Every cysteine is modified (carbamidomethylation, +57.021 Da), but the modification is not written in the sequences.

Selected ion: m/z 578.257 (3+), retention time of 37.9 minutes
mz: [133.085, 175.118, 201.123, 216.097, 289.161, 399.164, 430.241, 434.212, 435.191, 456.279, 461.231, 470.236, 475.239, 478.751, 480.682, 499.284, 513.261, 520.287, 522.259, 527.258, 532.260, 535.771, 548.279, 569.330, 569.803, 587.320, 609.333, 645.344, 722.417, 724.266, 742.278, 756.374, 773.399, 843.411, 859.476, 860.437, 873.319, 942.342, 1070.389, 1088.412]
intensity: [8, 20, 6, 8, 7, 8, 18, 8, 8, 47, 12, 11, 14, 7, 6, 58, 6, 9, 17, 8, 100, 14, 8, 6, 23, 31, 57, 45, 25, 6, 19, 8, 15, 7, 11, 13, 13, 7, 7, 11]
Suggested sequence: N[Deamidated]IHESCMSQIGWNR (prob. 95%)
Mods: deamidation on N1
Elemental formula: C71H109N23O24S2
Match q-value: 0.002
Organism: Homo sapiens
Neutral mass: 1731.749 Da
Residues the ladder does not order: N1-C6
Peak assignments: 175.12 [y(1)], 201.12 [a(2)], 216.10 [internal SQ], 289.16 [y(2)], 475.24 [y(3)], 480.68 [b(8)(2+)], 532.26 [y(4)], 645.34 [y(5)], 724.27 [b(6)-18], 742.28 [b(6)], 756.37 [y(6)-17], 773.40 [y(6)], 843.41 [y(7)-17], 860.44 [y(7)], 873.32 [b(7)], 942.34 [b(8)-18], 1070.39 [b(9)-18], 1088.41 [b(9)]

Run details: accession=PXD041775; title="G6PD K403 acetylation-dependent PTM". Sample origin: Homo sapiens. Sample details: strain: HEK293T; material: immunoprecipitated Flag-tagged G6PD (gel band); extract: anti-Flag immunoprecipitation, in-gel tryptic digest. Cleaved with trypsin. Instrument: Q Exactive; fragmentation: HCD.